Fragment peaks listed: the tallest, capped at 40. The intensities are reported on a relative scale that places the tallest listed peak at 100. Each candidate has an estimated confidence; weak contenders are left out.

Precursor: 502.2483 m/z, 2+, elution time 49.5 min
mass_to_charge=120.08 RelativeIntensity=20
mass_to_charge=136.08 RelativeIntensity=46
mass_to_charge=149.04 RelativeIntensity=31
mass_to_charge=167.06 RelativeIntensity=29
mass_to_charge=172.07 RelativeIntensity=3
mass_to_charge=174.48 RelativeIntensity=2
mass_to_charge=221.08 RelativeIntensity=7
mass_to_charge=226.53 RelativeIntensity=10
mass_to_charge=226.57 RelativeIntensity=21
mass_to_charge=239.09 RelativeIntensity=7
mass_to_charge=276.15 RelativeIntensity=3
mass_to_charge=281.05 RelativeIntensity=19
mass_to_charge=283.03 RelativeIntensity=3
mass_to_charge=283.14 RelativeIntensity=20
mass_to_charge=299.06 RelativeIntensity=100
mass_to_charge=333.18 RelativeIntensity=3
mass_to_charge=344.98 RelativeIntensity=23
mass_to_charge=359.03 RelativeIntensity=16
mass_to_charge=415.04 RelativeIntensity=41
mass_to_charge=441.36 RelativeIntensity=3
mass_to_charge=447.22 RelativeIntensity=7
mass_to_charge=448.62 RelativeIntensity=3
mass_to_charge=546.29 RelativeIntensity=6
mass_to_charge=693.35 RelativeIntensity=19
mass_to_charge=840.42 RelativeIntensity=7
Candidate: YFFVNGEK
ID confidence: almost certain, 99%
Source protein: Endo-beta-N-acetylglucosaminidase D (SAMN02745226_01500, A0A1M7T3B2); Observed mass: 1002.482 Da; Order not shown by the fragments: E7-K8
Peak assignments:
120.08 imm F
136.08 imm Y
276.15 y2
283.14 a2
333.18 y3
447.22 y4
546.29 y5
693.35 y6
840.42 y7

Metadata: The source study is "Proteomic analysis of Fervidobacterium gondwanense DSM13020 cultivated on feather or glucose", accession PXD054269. This one is from Fervidobacterium gondwanense DSM 13020. Sample conditions: strain: DSM 13020; genome: CP126501. Cleaved with trypsin. Acquired on Orbitrap Exploris 480.